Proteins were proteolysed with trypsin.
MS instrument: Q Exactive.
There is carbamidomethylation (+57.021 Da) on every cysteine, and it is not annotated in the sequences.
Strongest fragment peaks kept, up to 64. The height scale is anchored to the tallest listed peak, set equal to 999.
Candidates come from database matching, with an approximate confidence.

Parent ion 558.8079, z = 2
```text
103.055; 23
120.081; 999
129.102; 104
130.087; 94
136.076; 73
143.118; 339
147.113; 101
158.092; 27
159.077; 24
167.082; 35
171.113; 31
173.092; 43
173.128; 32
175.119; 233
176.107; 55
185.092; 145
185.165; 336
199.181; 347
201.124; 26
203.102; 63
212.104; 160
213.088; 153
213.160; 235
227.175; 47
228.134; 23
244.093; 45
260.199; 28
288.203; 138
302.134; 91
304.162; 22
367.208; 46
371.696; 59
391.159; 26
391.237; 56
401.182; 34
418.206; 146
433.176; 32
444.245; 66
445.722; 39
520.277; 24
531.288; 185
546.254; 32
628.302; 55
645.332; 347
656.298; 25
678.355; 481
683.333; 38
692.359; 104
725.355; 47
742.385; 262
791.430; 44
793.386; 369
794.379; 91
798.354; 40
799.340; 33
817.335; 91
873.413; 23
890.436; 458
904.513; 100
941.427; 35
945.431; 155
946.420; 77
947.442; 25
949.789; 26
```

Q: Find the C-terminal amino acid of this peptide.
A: Arginine, written R.

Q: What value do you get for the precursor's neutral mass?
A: That works out to 1115.601 Da: (m/z − 1.00728) × 2.

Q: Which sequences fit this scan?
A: IIPDFNELR
Probability: 99%

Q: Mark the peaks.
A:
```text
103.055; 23 n/a
120.081; 999 F immonium
129.102; 104 n/a
130.087; 94 n/a
136.076; 73 n/a
143.118; 339 n/a
147.113; 101 n/a
158.092; 27 y1-NH3
159.077; 24 n/a
167.082; 35 n/a
171.113; 31 n/a
173.092; 43 n/a
173.128; 32 n/a
175.119; 233 y1
176.107; 55 n/a
185.092; 145 int. PD-CO
185.165; 336 n/a
199.181; 347 a2
201.124; 26 n/a
203.102; 63 n/a
212.104; 160 n/a
213.088; 153 int. PD
213.160; 235 n/a
227.175; 47 b2
228.134; 23 n/a
244.093; 45 int. NE
260.199; 28 n/a
288.203; 138 y2
302.134; 91 n/a
304.162; 22 n/a
367.208; 46 n/a
371.696; 59 n/a
391.159; 26 int. FNE
391.237; 56 n/a
401.182; 34 n/a
418.206; 146 n/a
433.176; 32 n/a
444.245; 66 n/a
445.722; 39 y7++
520.277; 24 n/a
531.288; 185 y4
546.254; 32 n/a
628.302; 55 n/a
645.332; 347 n/a
656.298; 25 n/a
678.355; 481 y5
683.333; 38 b6-NH3
692.359; 104 n/a
725.355; 47 n/a
742.385; 262 n/a
791.430; 44 n/a
793.386; 369 y6
794.379; 91 n/a
798.354; 40 n/a
799.340; 33 n/a
817.335; 91 n/a
873.413; 23 y7-NH3
890.436; 458 y7
904.513; 100 n/a
941.427; 35 n/a
945.431; 155 n/a
946.420; 77 n/a
947.442; 25 n/a
949.789; 26 n/a
```

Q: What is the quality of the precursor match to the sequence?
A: The expected m/z is 558.8060, making the error +3.3 ppm.

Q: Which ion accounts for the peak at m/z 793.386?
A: At m/z 793.386: y6, corresponding to the last 6 residues (DFNELR), charge 1+.

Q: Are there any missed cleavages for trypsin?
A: None present.